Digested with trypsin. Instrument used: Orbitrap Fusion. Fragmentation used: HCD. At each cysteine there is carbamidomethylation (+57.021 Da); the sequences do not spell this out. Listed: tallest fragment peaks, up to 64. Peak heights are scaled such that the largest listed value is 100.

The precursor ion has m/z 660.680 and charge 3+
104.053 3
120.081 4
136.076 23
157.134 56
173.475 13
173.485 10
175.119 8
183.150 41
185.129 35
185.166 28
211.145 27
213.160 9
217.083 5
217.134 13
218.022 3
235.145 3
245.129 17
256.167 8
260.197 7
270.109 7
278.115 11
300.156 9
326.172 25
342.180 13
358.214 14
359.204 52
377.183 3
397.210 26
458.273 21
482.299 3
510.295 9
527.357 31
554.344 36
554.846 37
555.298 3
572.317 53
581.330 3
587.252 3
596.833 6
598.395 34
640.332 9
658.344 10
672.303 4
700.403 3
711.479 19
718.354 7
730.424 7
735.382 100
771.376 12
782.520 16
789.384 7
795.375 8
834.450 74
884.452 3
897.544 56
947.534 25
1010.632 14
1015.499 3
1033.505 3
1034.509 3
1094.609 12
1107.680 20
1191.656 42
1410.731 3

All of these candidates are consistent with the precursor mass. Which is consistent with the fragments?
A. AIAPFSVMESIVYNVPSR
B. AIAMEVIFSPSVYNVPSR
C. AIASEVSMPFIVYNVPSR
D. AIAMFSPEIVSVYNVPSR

Candidate C: AIASEVSMPFIVYNVPSR. Matched b and y ion counts: 10 for A, 8 for B, 14 for C and 9 for D.

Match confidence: 99%
Fragment annotation: [(735.38, "y6"), (834.45, "y7"), (157.13, "a2"), (572.32, "y5"), (359.20, "y3"), (1191.66, "y10"), (185.13, "b2"), (947.53, "y8"), (136.08, "imm(Y)"), (458.27, "y4"), (245.13, "int. PF"), (358.21, "int. PFI"), (342.18, "y3-NH3"), (217.13, "int. PF-CO"), (771.38, "b8-H2O"), (1094.61, "y9"), (278.12, "int. YN"), (658.34, "b7"), (640.33, "b7-H2O"), (256.17, "b3"), (175.12, "y1"), (789.38, "b8"), (718.35, "y6-NH3"), (217.08, "int. SE"), (120.08, "imm(F)"), (377.18, "int. VYN"), (1015.50, "b10-H2O"), (1034.51, "b10 isotope"), (1033.51, "b10"), (104.05, "imm(M)")]
Further peaks fit a co-eluting peptide: VLPLDAIAPAVLK [z=2] - b2 213.16, y2 260.20, y5 527.36, y6 598.40, y7 711.48, y8 782.52, y9 897.54, y10 1010.63, y11 1107.68